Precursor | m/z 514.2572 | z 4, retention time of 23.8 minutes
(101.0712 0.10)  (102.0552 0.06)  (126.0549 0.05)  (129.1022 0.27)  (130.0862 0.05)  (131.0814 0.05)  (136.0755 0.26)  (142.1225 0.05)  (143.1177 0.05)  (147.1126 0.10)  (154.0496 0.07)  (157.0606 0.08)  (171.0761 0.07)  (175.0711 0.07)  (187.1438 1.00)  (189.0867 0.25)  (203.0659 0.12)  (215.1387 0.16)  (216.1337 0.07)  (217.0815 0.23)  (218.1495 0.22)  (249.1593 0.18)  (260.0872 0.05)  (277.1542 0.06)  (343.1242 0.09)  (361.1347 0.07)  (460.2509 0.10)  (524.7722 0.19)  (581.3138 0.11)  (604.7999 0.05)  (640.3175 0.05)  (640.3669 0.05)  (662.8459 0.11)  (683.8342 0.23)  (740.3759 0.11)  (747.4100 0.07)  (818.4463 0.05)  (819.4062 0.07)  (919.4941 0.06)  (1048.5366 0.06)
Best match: TISDGTISASKQESGKMDAK (confidence 90%)
Modified residues: none | Formula: C83H144N24O34S | Theoretical neutral mass: 2052.9997 Da | Mass error: -0.0 ppm | Share of listed intensity explained: 50% | Organism: Homo sapiens
Peak assignments:
(101.0712 0.10)(Imm-Q)  (102.0552 0.06)(Imm-E)  (126.0549 0.05)(?)  (129.1022 0.27)(y1-18)  (130.0862 0.05)(y1-17)  (131.0814 0.05)(?)  (136.0755 0.26)(?)  (142.1225 0.05)(?)  (143.1177 0.05)(?)  (147.1126 0.10)(y1)  (154.0496 0.07)(?)  (157.0606 0.08)(?)  (171.0761 0.07)(?)  (175.0711 0.07)(?)  (187.1438 1.00)(a2)  (189.0867 0.25)(?)  (203.0659 0.12)(?)  (215.1387 0.16)(b2)  (216.1337 0.07)(?)  (217.0815 0.23)(?)  (218.1495 0.22)(y2)  (249.1593 0.18)(?)  (260.0872 0.05)(int(SDG))  (277.1542 0.06)(?)  (343.1242 0.09)(?)  (361.1347 0.07)(int(SDGT))  (460.2509 0.10)(?)  (524.7722 0.19)(?)  (581.3138 0.11)(?)  (604.7999 0.05)(y11^2+)  (640.3175 0.05)(y12^2+)  (640.3669 0.05)(?)  (662.8459 0.11)(?)  (683.8342 0.23)(y13^2+)  (740.3759 0.11)(y14^2+)  (747.4100 0.07)(?)  (818.4463 0.05)(?)  (819.4062 0.07)(y16^2+)  (919.4941 0.06)(?)  (1048.5366 0.06)(?)

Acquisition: Species: Homo sapiens. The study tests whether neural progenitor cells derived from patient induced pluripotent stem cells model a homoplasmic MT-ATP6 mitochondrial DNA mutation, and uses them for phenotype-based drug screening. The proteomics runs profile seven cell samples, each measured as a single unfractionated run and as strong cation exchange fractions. Conditions of this sample: method: strong cation exchange fractionation; extract: strong cation exchange peptide fraction; fraction: SCX fraction 4. The protein sample was treated with trypsin for digestion. Fragmentation = HCD.